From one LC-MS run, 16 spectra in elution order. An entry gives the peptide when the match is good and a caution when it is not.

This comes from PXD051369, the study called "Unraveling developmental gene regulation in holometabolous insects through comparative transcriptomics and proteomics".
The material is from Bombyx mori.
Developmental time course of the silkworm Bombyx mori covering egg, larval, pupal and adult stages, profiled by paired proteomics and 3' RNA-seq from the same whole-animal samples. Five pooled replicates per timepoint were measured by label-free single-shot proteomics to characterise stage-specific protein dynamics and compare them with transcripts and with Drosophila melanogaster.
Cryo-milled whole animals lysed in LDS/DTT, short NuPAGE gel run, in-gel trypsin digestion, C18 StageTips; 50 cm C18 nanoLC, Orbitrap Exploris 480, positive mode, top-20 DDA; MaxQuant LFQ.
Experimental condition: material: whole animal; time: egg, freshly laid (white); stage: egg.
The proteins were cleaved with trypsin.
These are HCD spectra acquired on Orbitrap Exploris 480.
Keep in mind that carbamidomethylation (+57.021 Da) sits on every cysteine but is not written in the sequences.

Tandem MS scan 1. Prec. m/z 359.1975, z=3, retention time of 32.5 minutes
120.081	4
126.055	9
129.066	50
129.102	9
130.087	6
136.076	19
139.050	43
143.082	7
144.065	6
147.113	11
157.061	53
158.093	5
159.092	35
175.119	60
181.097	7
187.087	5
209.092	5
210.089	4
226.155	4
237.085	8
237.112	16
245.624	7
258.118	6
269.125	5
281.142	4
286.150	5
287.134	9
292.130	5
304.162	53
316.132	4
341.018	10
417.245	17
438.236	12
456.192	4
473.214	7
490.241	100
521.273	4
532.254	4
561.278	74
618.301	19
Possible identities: unassigned

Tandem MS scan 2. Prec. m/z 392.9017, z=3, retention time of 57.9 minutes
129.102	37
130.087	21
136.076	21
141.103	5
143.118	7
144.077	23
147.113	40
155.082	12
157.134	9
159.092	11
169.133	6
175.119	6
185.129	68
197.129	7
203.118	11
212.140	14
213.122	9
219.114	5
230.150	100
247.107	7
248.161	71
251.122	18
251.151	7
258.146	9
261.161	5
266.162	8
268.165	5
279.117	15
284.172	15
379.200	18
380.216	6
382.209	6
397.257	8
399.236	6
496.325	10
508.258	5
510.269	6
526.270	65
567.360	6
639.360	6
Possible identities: {"VPGLNQAVLHK isolated at M+1": "99%"}
Cleavages seen: 6 of 10; Residues the ladder does not order: V1-P2, G3-Q6
Fragment annotation: y1-H2O at 129.102, y1-NH3 at 130.087, y1 at 147.113, a2 at 169.133, b2 at 197.129, y2-H2O at 266.162, y2 at 284.172, y3 at 397.257, y4 at 496.325, y5 at 567.360

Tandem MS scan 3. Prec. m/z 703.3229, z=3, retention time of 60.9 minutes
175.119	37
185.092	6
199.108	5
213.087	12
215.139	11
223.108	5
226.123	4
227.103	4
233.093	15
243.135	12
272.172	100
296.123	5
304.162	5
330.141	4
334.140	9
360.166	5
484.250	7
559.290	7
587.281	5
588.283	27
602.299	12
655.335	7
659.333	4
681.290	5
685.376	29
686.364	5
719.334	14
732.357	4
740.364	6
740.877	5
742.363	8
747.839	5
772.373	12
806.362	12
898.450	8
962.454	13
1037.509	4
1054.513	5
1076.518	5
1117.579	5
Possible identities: {"YSTPDPEGGQLGVSPHM(ox)YR isolated at M+1": "70%", "YSTPDPEGGQLGVSPH(ox)MYR isolated at M+1": "15%", "YSTPDPEGGQLGVSP(ox)HMYR isolated at M+1": "5%"}
Protein: Ubiquitin carboxyl-terminal hydrolase (A0A8R2AHL9)
Fragment annotation, assuming the first: y1 at 175.119, a2 at 223.108, b2-H2O at 233.093, b3-H2O at 334.140, y5 2+ at 360.166, y10 2+ at 602.299, y5-CH4SO at 655.335, y12 2+ at 659.333, y5 at 719.334, y6-CH4SO at 742.363, y14 2+ at 772.373, y6 at 806.362, y8-CH4SO at 898.450, y8 at 962.454

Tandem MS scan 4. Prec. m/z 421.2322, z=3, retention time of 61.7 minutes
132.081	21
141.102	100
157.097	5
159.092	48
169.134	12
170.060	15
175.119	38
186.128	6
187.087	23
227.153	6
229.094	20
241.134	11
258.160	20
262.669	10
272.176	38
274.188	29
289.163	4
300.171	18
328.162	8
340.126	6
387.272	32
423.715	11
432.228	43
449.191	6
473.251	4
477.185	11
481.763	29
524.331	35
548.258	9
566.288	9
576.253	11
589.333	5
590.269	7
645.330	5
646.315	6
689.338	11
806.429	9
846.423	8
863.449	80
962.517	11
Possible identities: {"LWVGN(-nh3)GQHIVR": "50%", "LWVGNGQ(-nh3)HIVR": "25%", "something else": "25%"}
Fragment annotation, assuming the first: int VG at 157.097, imm(W) at 159.092, y1 at 175.119, y4 2+ at 262.669, a2 at 272.176, y2 at 274.188, b2 at 300.171, int GN(-nh3)GQ at 340.126, y3 at 387.272, y8-NH3 2+ at 423.715, y8 2+ at 432.228, y9-NH3 2+ at 473.251, y9 2+ at 481.763, y4 at 524.331, y10-NH3 2+ at 566.288, y7 at 806.429, y8-NH3 at 846.423, y8 at 863.449, y9 at 962.517

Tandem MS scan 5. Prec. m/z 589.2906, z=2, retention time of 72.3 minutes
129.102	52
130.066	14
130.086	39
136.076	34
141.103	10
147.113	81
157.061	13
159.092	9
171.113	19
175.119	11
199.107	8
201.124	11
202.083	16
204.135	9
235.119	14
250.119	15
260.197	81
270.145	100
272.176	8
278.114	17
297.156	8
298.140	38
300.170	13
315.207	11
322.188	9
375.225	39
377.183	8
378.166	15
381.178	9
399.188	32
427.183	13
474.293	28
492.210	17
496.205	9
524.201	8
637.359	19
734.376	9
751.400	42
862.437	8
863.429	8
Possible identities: no peptide assigned

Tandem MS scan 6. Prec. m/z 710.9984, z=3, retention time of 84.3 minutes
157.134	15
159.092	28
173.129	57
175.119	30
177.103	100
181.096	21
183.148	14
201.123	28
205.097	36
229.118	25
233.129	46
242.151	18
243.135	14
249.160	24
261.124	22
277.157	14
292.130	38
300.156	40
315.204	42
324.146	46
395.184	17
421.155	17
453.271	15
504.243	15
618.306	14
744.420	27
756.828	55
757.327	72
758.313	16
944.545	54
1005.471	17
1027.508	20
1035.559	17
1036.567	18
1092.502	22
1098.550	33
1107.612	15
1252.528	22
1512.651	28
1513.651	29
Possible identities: {"GFLDAIPYCSSCGEEKPAK isolated at M+2": "90%"}
Cleavages seen: 7 of 18; Protein: MYND-type domain-containing protein (101744038, A0A8R1WK10); Residues the ladder does not order: G1-F2, L3-A5, P7-Y8, S11-K16, P17-K19
Fragment annotation: a2 at 177.103, y2-NH3 at 201.123, b2 at 205.097, int LDA at 300.156, y3 at 315.204, int PYC at 421.155, b5 at 504.243, y13 2+ at 756.828, y13 2+ isotope at 757.327, y9 at 1005.471, y10 at 1092.502, y11 at 1252.528, y13 at 1512.651, y13 isotope at 1513.651

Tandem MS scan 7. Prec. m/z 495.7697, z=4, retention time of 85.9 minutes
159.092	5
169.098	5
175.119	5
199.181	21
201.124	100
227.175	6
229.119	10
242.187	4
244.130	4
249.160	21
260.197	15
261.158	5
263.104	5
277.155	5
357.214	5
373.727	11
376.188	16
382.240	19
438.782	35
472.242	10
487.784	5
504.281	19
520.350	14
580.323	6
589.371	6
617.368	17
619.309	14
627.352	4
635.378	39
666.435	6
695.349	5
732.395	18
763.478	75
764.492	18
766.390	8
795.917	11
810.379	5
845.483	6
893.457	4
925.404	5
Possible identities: {"YLLSVRPLLDN(deam)DNYKR": "90%"}
Cleavages seen: 7 of 15; Protein: carnitine O-palmitoyltransferase (101737109, A0A8R2AIX3); Residues the ladder does not order: Y1-L2, S4-L9, N13-K15
Fragment annotation: y1 at 175.119, a2 at 249.160, b2 at 277.155, y4 at 580.323, y5 at 695.349, y13 2+ at 795.917, y6 at 810.379, y7 at 925.404

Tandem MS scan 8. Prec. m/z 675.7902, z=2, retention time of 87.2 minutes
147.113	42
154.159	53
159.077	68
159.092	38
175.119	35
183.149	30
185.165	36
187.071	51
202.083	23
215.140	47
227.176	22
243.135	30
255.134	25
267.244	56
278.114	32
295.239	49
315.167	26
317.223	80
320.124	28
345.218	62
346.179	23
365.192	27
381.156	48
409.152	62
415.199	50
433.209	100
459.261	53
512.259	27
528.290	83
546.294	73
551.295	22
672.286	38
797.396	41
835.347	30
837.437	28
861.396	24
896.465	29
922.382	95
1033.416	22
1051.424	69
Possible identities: {"N(deam)ALESYCFSMK": "98%"}
Cleavages seen: 8 of 10; Protein: Heat shock 70 kDa protein cognate 4 (BmHSC70-4, Q8N0P2); Residues the ladder does not order: N1-A2, S9-M10
Fragment annotation: y1 at 147.113, a2 at 159.077, b2 at 187.071, y3 at 365.192, y4 at 512.259, y5 at 672.286, y6 at 835.347, y7 at 922.382, y8-H2O at 1033.416, y8 at 1051.424

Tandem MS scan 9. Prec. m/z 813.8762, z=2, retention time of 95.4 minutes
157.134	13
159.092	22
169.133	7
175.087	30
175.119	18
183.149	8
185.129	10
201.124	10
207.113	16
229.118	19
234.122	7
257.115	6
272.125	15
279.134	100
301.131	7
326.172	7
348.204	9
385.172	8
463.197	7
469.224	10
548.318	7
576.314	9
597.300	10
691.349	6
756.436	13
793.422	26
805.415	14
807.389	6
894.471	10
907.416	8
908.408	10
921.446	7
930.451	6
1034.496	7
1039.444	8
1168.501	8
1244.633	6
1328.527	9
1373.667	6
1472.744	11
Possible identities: {"AILCEMSWAEMQR isolated at M+2": "35%", "AILCEMSWAEMQ(deam)R isolated at M+1": "5%", "something else": "60%"}
Fragment annotation, assuming the first: a2 at 157.134, imm(W) at 159.092, y1 at 175.119, b2 at 185.129, y7 at 907.416

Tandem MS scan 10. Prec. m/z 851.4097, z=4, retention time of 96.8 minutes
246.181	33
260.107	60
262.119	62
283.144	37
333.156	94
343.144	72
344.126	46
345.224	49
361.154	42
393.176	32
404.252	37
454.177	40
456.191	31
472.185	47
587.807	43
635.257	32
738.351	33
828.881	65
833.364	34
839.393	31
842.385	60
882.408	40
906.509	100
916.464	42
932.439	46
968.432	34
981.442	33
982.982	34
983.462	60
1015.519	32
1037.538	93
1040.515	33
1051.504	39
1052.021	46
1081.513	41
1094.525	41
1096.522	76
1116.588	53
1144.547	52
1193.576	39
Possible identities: {"QMTQYYSIVNAHTSGEELSSHMGFNIASAVK isolated at M+2": "85%", "something else": "15%"}
Cleavages seen: 11 of 30; Protein: Piwi-like protein Siwi (Siwi, A8D8P8); Residues the ladder does not order: Q1-M2, Q4-I8, V9-A11, S14-S20, G23-A27, S28-A29, V30-K31
Fragment annotation: y2 at 246.181, b2 at 260.107, int FN at 262.119, a3 at 333.156, b3-H2O at 343.144, b3-NH3 at 344.126, b3 at 361.154, int TQY at 393.176, y4 at 404.252, b4-NH3 at 472.185, y11 2+ at 587.807, b5-NH3 at 635.257, y9 at 906.509, y18 2+ at 932.439, y19 2+ at 982.982, y10 at 1037.538, y20 2+ at 1051.504, b9-H2O at 1096.522, y23 2+ at 1193.576

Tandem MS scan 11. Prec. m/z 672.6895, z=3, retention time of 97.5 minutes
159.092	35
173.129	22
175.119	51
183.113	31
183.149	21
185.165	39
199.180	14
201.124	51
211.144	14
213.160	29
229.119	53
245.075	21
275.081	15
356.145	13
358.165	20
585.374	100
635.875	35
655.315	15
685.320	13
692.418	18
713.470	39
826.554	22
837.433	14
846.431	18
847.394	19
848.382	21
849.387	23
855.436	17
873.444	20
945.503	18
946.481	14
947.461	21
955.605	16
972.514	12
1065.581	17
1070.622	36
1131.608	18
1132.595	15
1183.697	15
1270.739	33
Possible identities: {"LDENCLSLDEIKPSLLR isolated at M+1": "99%"}
Cleavages seen: 11 of 16; Protein: Leucine-rich repeat-containing protein 57 (101741815, A0A8R1WIS6); Residues the ladder does not order: L1-D2, N4-C5, P13-L16
Fragment annotation: y1 at 175.119, a2 at 201.124, b2 at 229.119, int DE at 245.075, int NC at 275.081, b3 at 358.165, y5 at 585.374, y11 2+ at 635.875, y12 2+ at 692.418, y6 at 713.470, y7 at 826.554, b15-H2O 2+ at 855.436, y8 at 955.605, y9 at 1070.622, y10 at 1183.697, y11 at 1270.739

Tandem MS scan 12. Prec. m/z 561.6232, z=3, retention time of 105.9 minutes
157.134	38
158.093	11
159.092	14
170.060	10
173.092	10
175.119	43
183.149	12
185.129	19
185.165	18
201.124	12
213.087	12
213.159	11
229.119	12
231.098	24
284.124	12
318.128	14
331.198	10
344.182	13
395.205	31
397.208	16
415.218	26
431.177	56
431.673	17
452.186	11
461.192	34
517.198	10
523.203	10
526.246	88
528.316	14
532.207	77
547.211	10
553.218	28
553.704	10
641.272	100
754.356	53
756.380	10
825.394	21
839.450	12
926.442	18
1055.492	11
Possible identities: {"LATEIVETAIDMGYR isolated at M+1": "99%"}
Cleavages seen: 10 of 14; Protein: NADP-dependent oxidoreductase domain-containing protein (A0A8R2R3Z6); Residues the ladder does not order: L1-A2, T3-E4, I5-V6, G13-Y14
Fragment annotation: a2 at 157.134, y1-NH3 at 158.093, int AT at 173.092, y1 at 175.119, b2 at 185.129, int IV-CO at 185.165, int VE-CO at 201.124, int TE-H2O at 213.087, int IV at 213.159, int VE at 229.119, int TE at 231.098, int TEI at 344.182, y3 at 395.205, b4-H2O at 397.208, b4 at 415.218, y4 at 526.246, y5 at 641.272, y6 at 754.356, y7 at 825.394, b8-H2O at 839.450, y8 at 926.442, y9 at 1055.492

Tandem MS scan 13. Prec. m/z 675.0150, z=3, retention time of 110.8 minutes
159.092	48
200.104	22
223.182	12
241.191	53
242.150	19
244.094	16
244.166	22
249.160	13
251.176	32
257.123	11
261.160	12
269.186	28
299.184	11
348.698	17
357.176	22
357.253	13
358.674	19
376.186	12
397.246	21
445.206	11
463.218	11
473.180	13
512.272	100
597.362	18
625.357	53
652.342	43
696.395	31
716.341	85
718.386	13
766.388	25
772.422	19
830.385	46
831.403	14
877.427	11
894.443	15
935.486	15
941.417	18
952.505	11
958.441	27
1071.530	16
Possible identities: {"(ac)-ILQDIAQQLQNPNNM(ox)PK": "85%", "something else": "15%"}
Cleavages seen: 10 of 16; Residues the ladder does not order: I1-L2, P12-M15, P16-K17
Fragment annotation: int AQ at 200.104, a2 at 241.191, int LQ at 242.150, int QD at 244.094, y2 at 244.166, b2-H2O at 251.176, int QQ at 257.123, b2 at 269.186, int LQD at 357.176, y6 2+ at 358.674, b3 at 397.246, int PNNM(ox) at 473.180, b4 at 512.272, a5 at 597.362, b5 at 625.357, y6-CH4SO at 652.342, b6 at 696.395, y6 at 716.341, y7-CH4SO at 766.388, y7 at 830.385, y8-CH4SO at 894.443, b8-NH3 at 935.486, y8-NH3 at 941.417, b8 at 952.505, y8 at 958.441, y9 at 1071.530

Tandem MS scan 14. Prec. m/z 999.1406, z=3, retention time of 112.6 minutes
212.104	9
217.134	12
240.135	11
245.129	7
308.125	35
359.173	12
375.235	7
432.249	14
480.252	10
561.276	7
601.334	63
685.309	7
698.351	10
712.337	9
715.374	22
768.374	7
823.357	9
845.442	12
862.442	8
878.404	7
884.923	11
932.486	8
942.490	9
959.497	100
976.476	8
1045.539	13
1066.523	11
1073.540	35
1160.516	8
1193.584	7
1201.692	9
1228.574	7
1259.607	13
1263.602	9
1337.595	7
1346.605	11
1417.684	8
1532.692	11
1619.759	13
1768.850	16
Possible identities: {"SGYISADELQQALSN(deam)GTWNPFNPETVR": "90%"}
Cleavages seen: 13 of 26; Residues the ladder does not order: S1-Y3, I4-E8, L9-A12, G16-T17, P23-E24, T25-R27
Fragment annotation: int NP at 212.104, int PF-CO at 217.134, int PF at 245.129, b3 at 308.125, int NPF at 359.173, y3 at 375.235, y8 2+ at 480.252, b6-H2O at 561.276, y5 at 601.334, y6-NH3 at 698.351, y6 at 715.374, b8 at 823.357, y7 at 862.442, y8 at 959.497, y9 at 1073.540, y10 at 1259.607, b12 at 1263.602, y12 at 1417.684, y13 at 1532.692, y14 at 1619.759

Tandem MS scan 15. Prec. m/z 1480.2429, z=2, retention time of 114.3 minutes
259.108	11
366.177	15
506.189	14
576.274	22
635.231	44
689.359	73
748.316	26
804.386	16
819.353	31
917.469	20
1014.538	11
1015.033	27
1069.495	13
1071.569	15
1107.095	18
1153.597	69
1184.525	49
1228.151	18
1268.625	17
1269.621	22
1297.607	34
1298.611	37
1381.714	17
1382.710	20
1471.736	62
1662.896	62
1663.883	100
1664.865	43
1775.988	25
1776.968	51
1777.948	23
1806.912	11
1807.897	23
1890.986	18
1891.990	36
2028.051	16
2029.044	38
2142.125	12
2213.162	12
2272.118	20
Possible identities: {"(ac)-FSNDEIALHDLPAIIDHVLDISGQER": "85%", "something else": "15%"}
Cleavages seen: 15 of 25; Protein: Egg-specific protein (693022, Q17219); Residues the ladder does not order: F1-D4, P12-I14, H17-V18, S22-R26
Fragment annotation: b2-H2O at 259.108, int LHD at 366.177, b4 at 506.189, y5 at 576.274, b5 at 635.231, y6 at 689.359, b6 at 748.316, y7 at 804.386, b7 at 819.353, y8 at 917.469, y18 2+ at 1014.538, y18 2+ isotope at 1015.033, b9 at 1069.495, y10 at 1153.597, b10 at 1184.525, y11 at 1268.625, a11 at 1269.621, b11 at 1297.607, b11 isotope at 1298.611, y12 at 1381.714, y12 isotope at 1382.710, precursor-NH3 2+ at 1471.736, y15 at 1662.896, y17 at 1890.986, y17 isotope at 1891.990, y18 at 2028.051, y18 isotope at 2029.044

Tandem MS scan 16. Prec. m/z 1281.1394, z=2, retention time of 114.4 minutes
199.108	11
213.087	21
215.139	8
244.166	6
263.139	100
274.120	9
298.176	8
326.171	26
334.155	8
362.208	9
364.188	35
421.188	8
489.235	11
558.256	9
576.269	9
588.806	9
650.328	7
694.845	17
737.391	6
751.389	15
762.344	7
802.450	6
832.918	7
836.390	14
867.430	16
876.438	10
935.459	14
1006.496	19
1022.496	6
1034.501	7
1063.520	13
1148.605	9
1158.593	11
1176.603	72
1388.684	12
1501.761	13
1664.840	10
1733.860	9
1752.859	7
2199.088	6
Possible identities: {"(ac)-KAVGHDGEVAGLPDIYSWFITPF": "50%", "something else": "50%"}
Fragment annotation: int TP at 199.108, int PD at 213.087, int IT at 215.139, y2 at 263.139, int SW at 274.120, int LPD at 326.171, int WF at 334.155, int FIT at 362.208, y3 at 364.188, int SWF at 421.188, int PDIY at 489.235, int PDIYS at 576.269, b12 2+ at 588.806, b6 at 650.328, b14 2+ at 694.845, b15 2+ at 751.389, int PDIYSW at 762.344, b16 2+ at 832.918, b8 at 836.390, b17-H2O 2+ at 867.430, b17 2+ at 876.438, b9 at 935.459, b10 at 1006.496, b19-NH3 2+ at 1034.501, b11 at 1063.520, a12 at 1148.605, b12-H2O at 1158.593, b12 at 1176.603, b14 at 1388.684, b15 at 1501.761, b16 at 1664.840, b17-H2O at 1733.860